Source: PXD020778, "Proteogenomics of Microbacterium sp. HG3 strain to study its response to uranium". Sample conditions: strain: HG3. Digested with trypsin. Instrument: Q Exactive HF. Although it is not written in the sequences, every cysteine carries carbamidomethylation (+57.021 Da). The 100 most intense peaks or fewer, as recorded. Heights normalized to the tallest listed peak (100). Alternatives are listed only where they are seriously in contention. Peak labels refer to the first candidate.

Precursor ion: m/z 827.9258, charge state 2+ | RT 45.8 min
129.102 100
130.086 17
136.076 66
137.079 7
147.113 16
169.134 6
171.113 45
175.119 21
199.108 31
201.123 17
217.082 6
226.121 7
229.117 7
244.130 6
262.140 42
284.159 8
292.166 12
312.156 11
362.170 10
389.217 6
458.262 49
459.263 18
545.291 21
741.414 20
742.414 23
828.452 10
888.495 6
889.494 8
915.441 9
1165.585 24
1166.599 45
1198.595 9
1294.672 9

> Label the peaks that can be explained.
[(129.10, "y1-H2O"), (130.09, "y1-NH3"), (136.08, "Y immonium"), (137.08, "Y immonium iso1"), (147.11, "y1"), (171.11, "a2"), (199.11, "b2"), (244.13, "y2-H2O"), (262.14, "y2"), (284.16, "int PVS"), (292.17, "int YK"), (312.16, "int PVD"), (362.17, "b3"), (389.22, "int PYK"), (458.26, "y4"), (459.26, "y4 iso1"), (545.29, "y5"), (741.41, "y7"), (888.50, "y8"), (1165.59, "y11")]

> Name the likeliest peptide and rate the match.
TPYKGGYFPVSPVDK
Confidence: near certain, 99%

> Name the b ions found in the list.
b2 and b3.

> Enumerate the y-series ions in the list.
y1, y2, y4, y5, y7, y8 and y11.

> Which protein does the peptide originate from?
Glutamine synthetase (glnA, A0A2T7W6B0, Microbacterium testaceum), residues 176 to 190 (other genes whose proteins hold it: 5).

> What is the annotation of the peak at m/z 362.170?
m/z 362.170 is labelled b3, which refers to the first 3 residues (TPY), charge 1+.